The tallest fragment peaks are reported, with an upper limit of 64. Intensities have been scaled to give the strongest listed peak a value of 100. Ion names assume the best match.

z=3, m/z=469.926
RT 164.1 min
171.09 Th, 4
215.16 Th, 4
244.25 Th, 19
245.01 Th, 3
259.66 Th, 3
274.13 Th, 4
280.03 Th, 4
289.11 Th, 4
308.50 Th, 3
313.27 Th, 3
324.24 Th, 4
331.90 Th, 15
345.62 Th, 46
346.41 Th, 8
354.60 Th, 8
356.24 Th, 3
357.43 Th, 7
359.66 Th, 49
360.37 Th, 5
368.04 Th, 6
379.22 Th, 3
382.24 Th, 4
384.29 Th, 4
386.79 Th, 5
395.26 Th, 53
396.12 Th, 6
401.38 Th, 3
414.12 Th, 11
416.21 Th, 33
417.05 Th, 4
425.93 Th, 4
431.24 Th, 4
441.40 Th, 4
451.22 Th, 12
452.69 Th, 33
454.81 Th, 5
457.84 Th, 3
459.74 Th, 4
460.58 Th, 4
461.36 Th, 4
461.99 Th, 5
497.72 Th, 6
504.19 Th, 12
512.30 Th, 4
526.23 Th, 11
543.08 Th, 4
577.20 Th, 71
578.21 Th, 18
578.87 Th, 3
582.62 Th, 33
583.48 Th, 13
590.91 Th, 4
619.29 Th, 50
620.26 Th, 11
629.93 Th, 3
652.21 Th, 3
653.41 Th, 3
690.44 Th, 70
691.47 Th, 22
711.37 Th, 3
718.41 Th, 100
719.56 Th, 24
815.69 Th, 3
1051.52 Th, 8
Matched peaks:
244.25  y2 +PK
357.43  y3 +L
504.19  y4 +F
619.29  y5 +D
718.41  y6 +V
359.66  y6²⁺
416.21  y7²⁺ +I
497.72  y8²⁺ +Y
414.12  b4
577.20  b5 +Y
690.44  b6 +I
345.62  b6²⁺
395.26  b7²⁺ +V
452.69  b8²⁺ +D
1051.52  b9 +F
526.23  b9²⁺
582.62  b10²⁺ +L
578.21  b5 iso1
620.26  y5 iso1
691.47  b6 iso1
719.56  y6 iso1
Possible sequences:
  RGAEYIVDFLPK, probability 0.99
Molecular formula: C66H102N16O18; Matched intensity: 77%; Neutral mass: 1406.756 Da; Residues the ladder does not order: R1-E4, P11-K12

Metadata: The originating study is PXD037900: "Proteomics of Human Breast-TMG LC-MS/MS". The sample: organism: Homo sapiens; material: decellularized breast tissue extracellular matrix; method: nanoLC-MS/MS, LTQ-Orbitrap Elite. Enzyme: trypsin. Fragmentation technique: CID. Fragments were measured at unit resolution, so match them within 0.5 m/z.